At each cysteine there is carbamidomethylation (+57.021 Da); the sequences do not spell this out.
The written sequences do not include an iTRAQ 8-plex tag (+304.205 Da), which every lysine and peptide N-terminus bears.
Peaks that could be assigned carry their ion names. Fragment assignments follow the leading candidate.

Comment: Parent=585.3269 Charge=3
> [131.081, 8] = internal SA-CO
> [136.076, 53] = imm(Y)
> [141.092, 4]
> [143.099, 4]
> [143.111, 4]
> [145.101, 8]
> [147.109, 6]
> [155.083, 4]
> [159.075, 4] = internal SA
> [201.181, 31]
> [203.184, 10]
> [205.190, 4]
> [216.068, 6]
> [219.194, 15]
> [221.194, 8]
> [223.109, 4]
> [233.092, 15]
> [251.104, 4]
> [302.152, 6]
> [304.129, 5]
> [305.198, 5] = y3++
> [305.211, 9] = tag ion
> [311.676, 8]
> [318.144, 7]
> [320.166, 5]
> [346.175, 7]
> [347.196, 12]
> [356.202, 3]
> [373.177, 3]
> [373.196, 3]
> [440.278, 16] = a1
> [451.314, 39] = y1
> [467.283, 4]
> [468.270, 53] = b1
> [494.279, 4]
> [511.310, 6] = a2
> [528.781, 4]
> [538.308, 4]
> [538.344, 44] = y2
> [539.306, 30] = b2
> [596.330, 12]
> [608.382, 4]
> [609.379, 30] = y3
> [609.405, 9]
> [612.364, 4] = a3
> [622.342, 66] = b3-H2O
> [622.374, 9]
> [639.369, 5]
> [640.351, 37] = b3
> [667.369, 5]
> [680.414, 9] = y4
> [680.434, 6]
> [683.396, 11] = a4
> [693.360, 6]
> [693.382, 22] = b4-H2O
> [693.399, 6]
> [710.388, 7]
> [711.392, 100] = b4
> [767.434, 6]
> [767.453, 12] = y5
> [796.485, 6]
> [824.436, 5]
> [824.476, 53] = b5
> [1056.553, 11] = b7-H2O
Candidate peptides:
* YATALYSAASK (firm, 99%)
Modified residues: only the fixed ones; Formula: C66[13C]14H128N18[15N]2O23; Share of listed intensity explained: 68%

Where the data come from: Sample origin: Rattus norvegicus. The study looks for brain proteins altered in sepsis-associated encephalopathy in a rat model. Rats got cecal ligation and puncture (CLP) or sham surgery, whole brains were taken 24 h later, and pooled brain lysates from both groups were compared by isobaric-labelled quantitative proteomics. Sample details: strain: Sprague-Dawley; material: whole brain tissue; time: 24 h after surgery; mixed groups: cecal ligation and puncture sepsis and sham surgery. Protein digestion was performed with trypsin. The mass spectrometer used for acquisition was TripleTOF 5600.